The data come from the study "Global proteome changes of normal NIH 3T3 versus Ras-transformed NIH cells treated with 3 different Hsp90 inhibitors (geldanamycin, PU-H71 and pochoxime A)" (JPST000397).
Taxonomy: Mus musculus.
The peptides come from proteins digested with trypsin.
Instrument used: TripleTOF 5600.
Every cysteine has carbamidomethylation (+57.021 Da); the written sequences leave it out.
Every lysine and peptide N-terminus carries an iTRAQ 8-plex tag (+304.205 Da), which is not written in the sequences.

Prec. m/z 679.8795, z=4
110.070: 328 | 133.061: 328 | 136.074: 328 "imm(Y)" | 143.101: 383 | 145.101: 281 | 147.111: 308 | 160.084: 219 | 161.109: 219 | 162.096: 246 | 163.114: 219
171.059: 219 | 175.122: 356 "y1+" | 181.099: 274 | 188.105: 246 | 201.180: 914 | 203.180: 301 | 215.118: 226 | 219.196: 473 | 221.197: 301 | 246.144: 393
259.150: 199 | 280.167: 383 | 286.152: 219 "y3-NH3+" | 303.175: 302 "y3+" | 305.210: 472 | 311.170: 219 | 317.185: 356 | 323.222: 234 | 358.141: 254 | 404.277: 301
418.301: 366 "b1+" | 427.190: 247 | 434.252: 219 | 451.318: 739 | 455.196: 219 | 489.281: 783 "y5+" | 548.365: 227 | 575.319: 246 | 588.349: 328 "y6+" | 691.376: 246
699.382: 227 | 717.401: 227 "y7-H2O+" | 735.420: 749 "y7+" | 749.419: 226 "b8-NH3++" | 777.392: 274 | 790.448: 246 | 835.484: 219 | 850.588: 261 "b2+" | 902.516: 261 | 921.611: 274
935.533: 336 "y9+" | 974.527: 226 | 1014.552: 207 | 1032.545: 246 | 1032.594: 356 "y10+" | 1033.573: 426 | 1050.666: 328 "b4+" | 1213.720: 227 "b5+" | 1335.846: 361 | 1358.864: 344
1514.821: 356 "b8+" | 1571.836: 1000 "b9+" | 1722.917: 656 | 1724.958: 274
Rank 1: IKAEYEGDGIPTVFVSVAGR, high, 99%
Mods: only the fixed ones; Elemental formula: C109[13C]14H198N30[15N]2O36; Calculated monoisotopic mass: 2715.5057 Da; Share of listed intensity explained: 31%; Backbone bonds with an ion: 13 of 19; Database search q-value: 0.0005; Protein match: Bifunctional phosphoribosylaminoimidazole carboxylase/phosphoribosylaminoimidazole succinocarboxamide synthetase (Paics, Q9DCL9); Protein positions: 312-331; Organism: Mus musculus; Observed mass: 2715.489 Da; Residues the ladder does not order: A3-E4, E6-D8, T12-V13, S16-V17, A18-G19